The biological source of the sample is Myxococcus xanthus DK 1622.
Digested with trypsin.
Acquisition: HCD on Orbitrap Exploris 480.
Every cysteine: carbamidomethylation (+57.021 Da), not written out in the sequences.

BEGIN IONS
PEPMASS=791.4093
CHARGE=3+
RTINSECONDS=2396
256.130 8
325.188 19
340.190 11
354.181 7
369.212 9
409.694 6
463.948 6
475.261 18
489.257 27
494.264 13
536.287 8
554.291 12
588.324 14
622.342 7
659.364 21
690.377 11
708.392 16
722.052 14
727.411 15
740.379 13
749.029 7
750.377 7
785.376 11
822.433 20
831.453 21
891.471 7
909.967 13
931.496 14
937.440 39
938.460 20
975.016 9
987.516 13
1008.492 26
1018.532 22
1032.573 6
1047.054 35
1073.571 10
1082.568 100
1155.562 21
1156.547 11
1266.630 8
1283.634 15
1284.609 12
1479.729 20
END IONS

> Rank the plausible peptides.
1. GQPASLPELPVQFADYAVWQR 99%

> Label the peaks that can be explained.
489.257  y3 +WQR
588.324  y4 +V
659.364  y5 +A
822.433  y6 +Y
937.440  y7 +D
1008.492  y8 +A
1155.562  y9 +F
1283.634  y10 +Q
1479.729  y12 +PV
740.379  y12 2+
909.967  y15 2+ +PEL
354.181  b4
554.291  b6 +SL
536.287  b6-H2O
256.130  internal PAS
325.188  internal PVQ
340.190  internal LPE
369.212  internal PASL